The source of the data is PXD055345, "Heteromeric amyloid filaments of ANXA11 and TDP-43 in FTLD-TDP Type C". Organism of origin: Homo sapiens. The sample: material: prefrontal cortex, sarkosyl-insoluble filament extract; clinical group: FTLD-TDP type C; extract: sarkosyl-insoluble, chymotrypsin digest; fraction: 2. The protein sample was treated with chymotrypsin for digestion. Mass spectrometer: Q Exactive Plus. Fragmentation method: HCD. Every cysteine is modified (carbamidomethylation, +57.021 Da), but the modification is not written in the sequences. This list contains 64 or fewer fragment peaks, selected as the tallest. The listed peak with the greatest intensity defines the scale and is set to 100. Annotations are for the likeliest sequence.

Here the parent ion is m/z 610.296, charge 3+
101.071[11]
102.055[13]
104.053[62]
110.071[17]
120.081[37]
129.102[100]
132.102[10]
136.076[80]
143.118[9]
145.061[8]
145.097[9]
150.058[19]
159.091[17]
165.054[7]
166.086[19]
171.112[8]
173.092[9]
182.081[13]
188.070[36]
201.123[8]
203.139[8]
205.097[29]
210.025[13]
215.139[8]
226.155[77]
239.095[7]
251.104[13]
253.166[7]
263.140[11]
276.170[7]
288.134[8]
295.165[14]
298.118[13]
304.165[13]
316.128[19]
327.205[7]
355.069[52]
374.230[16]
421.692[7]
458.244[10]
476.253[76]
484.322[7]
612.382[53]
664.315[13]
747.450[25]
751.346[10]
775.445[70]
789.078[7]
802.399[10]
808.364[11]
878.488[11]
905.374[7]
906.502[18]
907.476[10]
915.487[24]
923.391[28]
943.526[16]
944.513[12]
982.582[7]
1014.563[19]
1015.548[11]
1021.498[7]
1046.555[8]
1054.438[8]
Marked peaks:
  101.071 imm(Q)
  104.053 imm(M)
  136.076 imm(Y)
  150.058 y1
  251.104 y2
  253.166 b2-NH3
  327.205 internal PKT
  458.244 y4-H2O
  476.253 y4
  484.322 b4
  612.382 b5
  664.315 y6
  747.450 a6
  751.346 y7
  775.445 b6
  808.364 y8
  905.374 y9-H2O
  923.391 y9
  1054.438 y10
Proposed sequence: IRLTQYMDGSGMPKTM, probability 0.99
PTMs: none | Explained intensity: 40% | Cleavages seen: 10 of 15 | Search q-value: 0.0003 | From protein: Calcium/calmodulin-dependent protein kinase type II subunit delta (CAMK2D, Q13557) | Residues: 432-447 | Taxon: Homo sapiens | Neutral mass: 1827.866 Da | Order not shown by the fragments: I1-T4, G11-M12, P13-K14